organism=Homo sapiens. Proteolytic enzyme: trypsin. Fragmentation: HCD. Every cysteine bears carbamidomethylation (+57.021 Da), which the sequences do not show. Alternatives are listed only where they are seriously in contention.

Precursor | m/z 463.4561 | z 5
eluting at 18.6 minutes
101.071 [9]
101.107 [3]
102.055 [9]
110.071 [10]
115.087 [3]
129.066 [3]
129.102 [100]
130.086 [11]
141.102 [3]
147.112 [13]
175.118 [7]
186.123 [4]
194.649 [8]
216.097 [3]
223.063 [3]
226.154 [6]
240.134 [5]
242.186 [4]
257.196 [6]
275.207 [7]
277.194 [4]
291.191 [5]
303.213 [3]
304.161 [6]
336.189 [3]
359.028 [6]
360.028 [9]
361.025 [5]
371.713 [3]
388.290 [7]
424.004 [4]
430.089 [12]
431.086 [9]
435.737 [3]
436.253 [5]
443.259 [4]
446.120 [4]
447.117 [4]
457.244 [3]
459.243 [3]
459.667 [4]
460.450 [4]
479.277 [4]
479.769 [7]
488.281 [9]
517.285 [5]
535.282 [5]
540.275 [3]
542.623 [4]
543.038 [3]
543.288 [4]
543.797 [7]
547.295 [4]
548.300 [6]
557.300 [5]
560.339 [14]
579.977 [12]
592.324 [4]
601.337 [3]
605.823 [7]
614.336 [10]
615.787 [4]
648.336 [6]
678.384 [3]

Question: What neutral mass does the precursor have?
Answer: 2312.244 Da, the result of (m/z minus 1.00728) times 5.

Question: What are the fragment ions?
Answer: b2^2 (129.102), y5 (560.339), y1 (147.112), y1-NH3 (130.086), y11^2 (614.336), imm. E (102.055), imm. Q (101.071), y3^2 (194.649), b10^2 (479.769), y3 (388.290), b11^2 (543.797), y2 (275.207), y11-NH3^2 (605.823), internal PK (226.154), b2 (257.196), y18^3 (648.336), b9^2 (436.253), b6-NH3^2 (291.191), y10-NH3^2 (557.300), b11-NH3^2 (535.282), b4^2 (186.123), b16^3 (542.623), internal LK (242.186), b12^2 (592.324), a1 (101.107), internal PKEQG (540.275), y6-NH3^2 (336.189), internal SQ (216.097)

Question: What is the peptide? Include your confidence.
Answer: KKGGKVTGDSQPKEQGQGDLKK - confident

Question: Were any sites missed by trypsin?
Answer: The number of missed sites is 5: after K1, K2, K5, K13 and K21.

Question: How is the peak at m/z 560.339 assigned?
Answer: That's y5 at m/z 560.339, in other words the last 5 residues (GDLKK), charge 1+.

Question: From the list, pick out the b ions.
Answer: b2, b4, b9, b10, b11, b12 and b16.